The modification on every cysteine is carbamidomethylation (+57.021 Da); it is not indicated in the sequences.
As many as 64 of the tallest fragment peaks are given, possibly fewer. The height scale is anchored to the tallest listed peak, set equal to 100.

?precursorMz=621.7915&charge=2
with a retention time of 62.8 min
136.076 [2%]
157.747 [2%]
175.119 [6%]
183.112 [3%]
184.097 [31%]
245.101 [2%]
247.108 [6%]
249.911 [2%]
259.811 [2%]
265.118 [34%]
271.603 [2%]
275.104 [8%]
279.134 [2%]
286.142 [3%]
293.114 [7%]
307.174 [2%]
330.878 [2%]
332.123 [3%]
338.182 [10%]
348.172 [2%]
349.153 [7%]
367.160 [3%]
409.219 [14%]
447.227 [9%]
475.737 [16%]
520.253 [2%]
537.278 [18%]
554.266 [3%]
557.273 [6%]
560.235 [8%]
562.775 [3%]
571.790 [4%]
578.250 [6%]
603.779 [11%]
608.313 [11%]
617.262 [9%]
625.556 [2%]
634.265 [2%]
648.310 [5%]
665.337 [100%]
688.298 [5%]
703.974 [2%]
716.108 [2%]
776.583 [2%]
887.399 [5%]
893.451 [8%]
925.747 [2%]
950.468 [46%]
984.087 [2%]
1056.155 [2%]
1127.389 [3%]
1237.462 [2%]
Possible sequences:
  EYGK[Succinyl]GAQAYR (99%)
Formula: C54H79N15O19 | Calculated mass: 1241.5677 Da | Precursor mass error: +0.6 ppm | Intensity explained: 75% | Source protein: Succinate dehydrogenase [ubiquinone] flavoprotein subunit, mitochondrial (SDH1, Q00711) | Location: 170-179 | Taxon: Saccharomyces cerevisiae | Neutral mass: 1241.568 Da
Assigned peaks:
665.337 → y6
950.468 → y8
265.118 → a2
537.278 → y4
475.737 → y8 2+
409.219 → y3
608.313 → y5
338.182 → y2
447.227 → y7 2+
617.262 → b5-H2O
560.235 → b4-H2O
893.451 → y7
275.104 → b2-H2O
293.114 → b2
175.119 → y1
557.273 → y9 2+
578.250 → b4
688.298 → b6-H2O
648.310 → y6-NH3
887.399 → b8-H2O
286.142 → internal GK[Succinyl]
332.123 → b3-H2O
520.253 → y4-NH3
136.076 → immonium Y

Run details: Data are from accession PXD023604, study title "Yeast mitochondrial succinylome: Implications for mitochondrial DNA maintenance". Sample origin: Saccharomyces cerevisiae. The sample: material: mitochondria (mitoplasts); genotype: wild type; extract: anti-succinyllysine enrichment. For digestion, trypsin was used. Fragmentation: HCD; instrument: LTQ Orbitrap Elite.